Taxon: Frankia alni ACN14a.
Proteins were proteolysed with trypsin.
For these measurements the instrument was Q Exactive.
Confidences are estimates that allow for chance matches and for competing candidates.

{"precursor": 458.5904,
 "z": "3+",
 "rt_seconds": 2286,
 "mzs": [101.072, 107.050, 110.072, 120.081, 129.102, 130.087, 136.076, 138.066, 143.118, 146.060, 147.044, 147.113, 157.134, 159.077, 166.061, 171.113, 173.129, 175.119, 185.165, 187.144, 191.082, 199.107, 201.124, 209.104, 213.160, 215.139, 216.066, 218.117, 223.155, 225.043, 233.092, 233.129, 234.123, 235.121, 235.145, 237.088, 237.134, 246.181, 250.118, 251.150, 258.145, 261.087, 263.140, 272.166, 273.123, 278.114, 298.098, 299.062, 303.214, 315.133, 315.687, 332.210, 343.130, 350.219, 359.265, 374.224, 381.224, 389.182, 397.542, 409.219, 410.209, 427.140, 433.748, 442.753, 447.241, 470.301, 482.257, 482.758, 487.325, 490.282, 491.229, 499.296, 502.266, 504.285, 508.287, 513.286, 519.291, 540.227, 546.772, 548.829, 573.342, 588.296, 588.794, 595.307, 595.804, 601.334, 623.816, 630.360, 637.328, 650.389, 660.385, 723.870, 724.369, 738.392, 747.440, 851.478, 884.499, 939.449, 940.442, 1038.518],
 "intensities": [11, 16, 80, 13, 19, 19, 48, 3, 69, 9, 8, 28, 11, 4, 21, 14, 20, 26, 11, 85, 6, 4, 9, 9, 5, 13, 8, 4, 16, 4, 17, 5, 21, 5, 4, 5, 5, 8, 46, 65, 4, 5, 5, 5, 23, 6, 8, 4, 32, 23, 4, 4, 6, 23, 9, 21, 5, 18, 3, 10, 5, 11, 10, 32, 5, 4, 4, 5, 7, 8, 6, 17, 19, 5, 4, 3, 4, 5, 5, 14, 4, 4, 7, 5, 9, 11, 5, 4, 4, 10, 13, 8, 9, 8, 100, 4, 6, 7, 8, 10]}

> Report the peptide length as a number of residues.
Number of residues: 11.

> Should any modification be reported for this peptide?
None to report.

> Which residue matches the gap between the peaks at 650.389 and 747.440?
Taking the difference yields 97.051, in agreement with proline (P), residue mass 97.053.

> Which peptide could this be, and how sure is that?
NYVLHPYQLVK, probability 99%

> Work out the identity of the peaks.
101.072 is imm(Q) | 110.072 is imm(H) | 129.102 is y1-H2O | 130.087 is y1-NH3 | 136.076 is imm(Y) | 147.113 is y1 | 246.181 is y2 | 250.118 is a2 | 261.087 is b2-NH3 | 278.114 is b2 | 350.219 is internal VLH | 359.265 is y3 | 374.224 is y6²⁺ | 389.182 is internal PYQ | 442.753 is y7²⁺ | 470.301 is y4-NH3 | 487.325 is y4 | 499.296 is y8²⁺ | 502.266 is internal PYQL | 504.285 is internal YQLV | 513.286 is internal YVLH | 548.829 is y9²⁺ | 601.334 is internal PYQLV | 630.360 is y10²⁺ | 650.389 is y5 | 747.440 is y6 | 884.499 is y7

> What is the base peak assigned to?
The peak at m/z 747.440 belongs to y6, i.e. the last 6 residues (PYQLVK), charge 1+.

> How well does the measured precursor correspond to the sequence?
The calculated m/z is 458.5907, so the error is -0.7 ppm.